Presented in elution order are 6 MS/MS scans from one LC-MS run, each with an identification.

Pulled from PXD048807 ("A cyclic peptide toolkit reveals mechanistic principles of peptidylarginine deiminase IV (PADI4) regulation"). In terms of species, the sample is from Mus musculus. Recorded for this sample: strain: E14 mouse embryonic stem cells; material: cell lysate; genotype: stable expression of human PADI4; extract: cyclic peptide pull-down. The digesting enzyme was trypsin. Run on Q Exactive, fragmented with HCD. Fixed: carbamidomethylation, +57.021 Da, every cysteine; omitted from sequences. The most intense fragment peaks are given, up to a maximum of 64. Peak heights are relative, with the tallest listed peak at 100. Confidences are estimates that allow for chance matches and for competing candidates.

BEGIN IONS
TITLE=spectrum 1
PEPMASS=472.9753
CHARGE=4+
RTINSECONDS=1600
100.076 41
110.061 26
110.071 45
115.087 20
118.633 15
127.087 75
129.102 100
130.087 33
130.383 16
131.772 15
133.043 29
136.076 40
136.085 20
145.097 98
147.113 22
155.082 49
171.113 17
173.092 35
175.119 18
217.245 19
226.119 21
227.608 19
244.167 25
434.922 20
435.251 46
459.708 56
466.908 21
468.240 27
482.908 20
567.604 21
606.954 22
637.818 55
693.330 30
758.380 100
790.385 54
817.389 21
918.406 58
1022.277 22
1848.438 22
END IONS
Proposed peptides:
1) ATANKENELCGDGERPK [0.90]
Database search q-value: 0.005
Protein's organism: Mus musculus
Residues whose order the peaks leave open: A1-T2, A3-L9, G11-R15
Matched peaks: 129.102 is y1-H2O, 130.087 is y1-NH3, 133.043 is imm. C(cam), 145.097 is a2, 147.113 is y1, 155.082 is b2-H2O, 173.092 is b2, 226.119 is b3-H2O, 244.167 is y2, 459.708 is y8²⁺, 758.380 is y7, 918.406 is y8

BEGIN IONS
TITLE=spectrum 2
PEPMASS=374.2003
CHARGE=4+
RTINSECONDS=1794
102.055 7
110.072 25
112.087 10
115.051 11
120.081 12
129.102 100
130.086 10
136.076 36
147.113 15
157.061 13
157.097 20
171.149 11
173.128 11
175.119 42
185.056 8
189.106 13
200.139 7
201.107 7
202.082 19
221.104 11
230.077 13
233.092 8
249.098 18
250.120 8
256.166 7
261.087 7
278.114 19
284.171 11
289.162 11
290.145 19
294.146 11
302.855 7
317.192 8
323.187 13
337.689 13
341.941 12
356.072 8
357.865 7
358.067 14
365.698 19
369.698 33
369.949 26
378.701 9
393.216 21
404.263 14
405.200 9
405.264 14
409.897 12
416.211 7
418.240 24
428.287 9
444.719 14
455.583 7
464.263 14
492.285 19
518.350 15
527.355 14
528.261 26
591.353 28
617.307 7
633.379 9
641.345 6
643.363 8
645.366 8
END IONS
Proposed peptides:
1) EHRPSLEGGLKDR [0.99]
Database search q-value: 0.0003
Protein's organism: Mus musculus
Residues whose order the peaks leave open: P4-E7, G8-L10
Matched peaks: 102.055 is a1, 110.072 is imm. H, 112.087 is imm. R-NH3, 175.119 is y1, 201.107 is y3-NH3²⁺, 249.098 is b2-H2O, 290.145 is y2, 323.187 is y6²⁺, 341.941 is y12⁴⁺, 357.865 is y10³⁺, 369.698 is p-H2O⁴⁺, 369.949 is p-H2O⁴⁺ 13C, 378.701 is y7-H2O²⁺, 405.200 is b3-H2O, 409.897 is y11³⁺, 416.211 is b7-H2O²⁺, 418.240 is y3, 444.719 is b8-H2O²⁺, 455.583 is y12³⁺, 645.366 is y6

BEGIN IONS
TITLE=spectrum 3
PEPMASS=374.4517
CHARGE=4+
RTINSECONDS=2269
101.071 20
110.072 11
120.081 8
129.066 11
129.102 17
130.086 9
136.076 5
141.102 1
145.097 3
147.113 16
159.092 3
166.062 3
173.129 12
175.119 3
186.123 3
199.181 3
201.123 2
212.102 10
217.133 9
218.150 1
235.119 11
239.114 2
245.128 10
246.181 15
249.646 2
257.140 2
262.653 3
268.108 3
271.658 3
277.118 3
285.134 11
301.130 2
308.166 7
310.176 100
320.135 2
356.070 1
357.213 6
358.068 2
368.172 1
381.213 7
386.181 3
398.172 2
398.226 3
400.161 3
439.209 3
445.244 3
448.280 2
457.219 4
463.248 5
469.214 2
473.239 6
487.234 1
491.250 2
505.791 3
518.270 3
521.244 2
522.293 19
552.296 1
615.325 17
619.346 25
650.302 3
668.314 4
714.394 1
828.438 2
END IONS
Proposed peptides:
1) LFHTAPNVPHYAK [0.99]
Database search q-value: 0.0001
Residues whose order the peaks leave open: L1-A5
Matched peaks: 110.072 is imm. H, 120.081 is imm. F, 129.102 is y1-H2O, 130.086 is y1-NH3, 136.076 is imm. Y, 147.113 is y1, 201.123 is y2-NH3, 218.150 is y2, 308.166 is y5²⁺, 368.172 is internal-FHT-H2O, 381.213 is y3, 386.181 is internal-FHT, 457.219 is internal-FHTA, 463.248 is y8²⁺, 518.270 is y4, 552.296 is b5-H2O, 615.325 is y5, 714.394 is y6, 828.438 is y7

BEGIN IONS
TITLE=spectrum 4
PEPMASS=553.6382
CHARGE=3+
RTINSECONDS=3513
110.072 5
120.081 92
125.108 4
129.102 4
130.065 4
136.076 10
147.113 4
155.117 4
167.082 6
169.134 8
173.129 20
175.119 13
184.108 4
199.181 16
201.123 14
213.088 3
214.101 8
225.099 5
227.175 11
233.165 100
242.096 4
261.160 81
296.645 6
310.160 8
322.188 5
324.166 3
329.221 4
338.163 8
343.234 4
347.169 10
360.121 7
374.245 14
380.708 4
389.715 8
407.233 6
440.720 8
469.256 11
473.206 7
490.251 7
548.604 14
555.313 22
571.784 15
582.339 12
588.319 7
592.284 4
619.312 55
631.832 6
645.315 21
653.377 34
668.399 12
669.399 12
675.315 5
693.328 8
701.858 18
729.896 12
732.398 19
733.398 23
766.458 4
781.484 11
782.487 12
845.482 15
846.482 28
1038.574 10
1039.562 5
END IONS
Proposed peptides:
1) LSPVSHGNTIALFFR [0.99]
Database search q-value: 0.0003
Protein's organism: Mus musculus
Residues whose order the peaks leave open: L1-S2, P3-V4, G7-T9
Matched peaks: 110.072 is imm. H, 120.081 is imm. F, 173.129 is a2, 175.119 is y1, 201.123 is b2, 322.188 is y2, 324.166 is internal-VSH, 469.256 is y3, 582.339 is y4, 588.319 is y10²⁺, 592.284 is internal-PVSHGN, 631.832 is y11²⁺, 653.377 is y5, 729.896 is y13²⁺, 766.458 is y6, 1038.574 is y9

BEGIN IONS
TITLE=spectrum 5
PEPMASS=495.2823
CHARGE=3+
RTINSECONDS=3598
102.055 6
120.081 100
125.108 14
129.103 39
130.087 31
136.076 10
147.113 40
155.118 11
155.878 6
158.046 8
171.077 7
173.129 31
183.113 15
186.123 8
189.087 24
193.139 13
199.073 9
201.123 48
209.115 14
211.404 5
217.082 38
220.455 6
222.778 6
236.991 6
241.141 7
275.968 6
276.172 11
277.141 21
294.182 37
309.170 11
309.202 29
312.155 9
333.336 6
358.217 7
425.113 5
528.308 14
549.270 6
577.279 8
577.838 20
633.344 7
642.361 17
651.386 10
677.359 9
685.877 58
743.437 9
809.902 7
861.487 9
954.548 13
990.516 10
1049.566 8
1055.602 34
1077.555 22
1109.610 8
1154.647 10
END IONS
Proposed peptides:
1) LSEVTFRPLFFK [0.99]
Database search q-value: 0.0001
Protein's organism: Mus musculus
Residues whose order the peaks leave open: F6-R7, P8-F10
Matched peaks: 102.055 is imm. E, 120.081 is imm. F, 129.103 is y1-H2O, 130.087 is y1-NH3, 147.113 is y1, 173.129 is a2, 183.113 is b2-H2O, 189.087 is internal-SE-CO, 199.073 is internal-SE-H2O, 201.123 is b2, 217.082 is internal-SE, 276.172 is y2-H2O, 294.182 is y2, 312.155 is b3-H2O, 528.308 is y8²⁺, 577.838 is y9²⁺, 642.361 is y10²⁺, 651.386 is y5, 685.877 is y11²⁺, 954.548 is y7, 1055.602 is y8

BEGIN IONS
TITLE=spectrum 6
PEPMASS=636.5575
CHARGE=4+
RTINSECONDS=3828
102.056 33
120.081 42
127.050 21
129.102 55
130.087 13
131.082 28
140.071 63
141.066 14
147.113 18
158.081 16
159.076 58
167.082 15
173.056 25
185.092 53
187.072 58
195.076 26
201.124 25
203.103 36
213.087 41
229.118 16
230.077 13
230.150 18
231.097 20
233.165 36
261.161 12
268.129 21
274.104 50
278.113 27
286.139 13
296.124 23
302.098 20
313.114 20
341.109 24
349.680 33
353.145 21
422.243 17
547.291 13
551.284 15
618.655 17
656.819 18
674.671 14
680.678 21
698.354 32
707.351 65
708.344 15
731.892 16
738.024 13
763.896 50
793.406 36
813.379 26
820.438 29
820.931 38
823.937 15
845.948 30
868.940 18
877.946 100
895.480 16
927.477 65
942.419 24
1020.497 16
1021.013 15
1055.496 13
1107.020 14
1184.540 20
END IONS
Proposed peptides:
1) ETTGDGEVDLLTKELEDFEM(+15.99)KK [0.99]
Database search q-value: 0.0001
Protein's organism: Mus musculus
Residues whose order the peaks leave open: E1-T2, G4-D5, G6-E7, M20-K21
Matched peaks: 102.056 is a1, 120.081 is imm. F, 129.102 is y1-H2O, 130.087 is y1-NH3, 131.082 is internal-TG-CO, 141.066 is internal-TG-H2O, 147.113 is y1, 159.076 is internal-TG, 173.056 is internal-GD, 187.072 is internal-GE, 201.124 is internal-EV-CO, 203.103 is a2, 213.087 is b2-H2O, 229.118 is internal-EV, 230.077 is internal-GDG, 230.150 is internal-TK, 231.097 is b2, 268.129 is internal-GEV-H2O, 274.104 is internal-TGD, 286.139 is internal-GEV, 302.098 is internal-DGE, 349.680 is y5²⁺, 422.243 is y3, 547.291 is y13³⁺, 551.284 is y4, 618.655 is y15³⁺, 656.819 is y10²⁺, 680.678 is y17³⁺, 698.354 is y5, 707.351 is y11²⁺, 731.892 is y12-CH4SO²⁺, 738.024 is y19³⁺, 763.896 is y12²⁺, 813.379 is y6, 820.438 is y13²⁺, 845.948 is y14-CH4SO²⁺, 868.940 is y14-H2O²⁺, 877.946 is y14²⁺, 895.480 is y15-CH4SO²⁺, 927.477 is y15²⁺, 942.419 is y7, 1055.496 is y8, 1184.540 is y9